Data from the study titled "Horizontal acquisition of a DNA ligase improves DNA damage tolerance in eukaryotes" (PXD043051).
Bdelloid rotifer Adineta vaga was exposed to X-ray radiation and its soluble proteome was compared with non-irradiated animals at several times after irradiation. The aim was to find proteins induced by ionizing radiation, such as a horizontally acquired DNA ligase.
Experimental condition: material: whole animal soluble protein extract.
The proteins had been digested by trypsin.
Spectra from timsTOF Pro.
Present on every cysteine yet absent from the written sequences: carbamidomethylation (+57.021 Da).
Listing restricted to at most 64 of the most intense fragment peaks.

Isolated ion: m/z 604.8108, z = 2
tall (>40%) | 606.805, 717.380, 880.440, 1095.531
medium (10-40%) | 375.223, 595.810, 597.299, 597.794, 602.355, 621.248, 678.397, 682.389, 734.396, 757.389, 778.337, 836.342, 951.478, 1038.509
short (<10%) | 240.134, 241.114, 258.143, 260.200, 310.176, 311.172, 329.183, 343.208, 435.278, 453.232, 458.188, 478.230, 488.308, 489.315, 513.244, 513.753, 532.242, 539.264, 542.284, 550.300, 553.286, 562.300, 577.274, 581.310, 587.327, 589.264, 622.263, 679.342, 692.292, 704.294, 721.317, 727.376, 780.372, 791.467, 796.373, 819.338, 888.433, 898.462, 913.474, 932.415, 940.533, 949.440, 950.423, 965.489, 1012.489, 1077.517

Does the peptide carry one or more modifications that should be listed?
Negative.

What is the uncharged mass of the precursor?
The expression (m/z − 1.00728) × 2 evaluates to 1207.607 Da.

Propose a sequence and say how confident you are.
IGSAYDNIDIK 99%

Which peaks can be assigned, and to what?
240.134  b3-H2O
258.143  b3
260.200  y2
311.172  b4-H2O
329.183  b4
375.223  y3
458.188  int. DNID
488.308  y4
539.264  y10-H2O(2+)
589.264  b6-H2O
595.810  parent-H2O(2+)
602.355  y5
704.294  b7-NH3
717.380  y6
721.317  b7
880.440  y7
951.478  y8
1038.509  y9
1077.517  y10-H2O
1095.531  y10

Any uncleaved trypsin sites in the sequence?
Missed sites: 0.

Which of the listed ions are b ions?
b3, b4 and b7.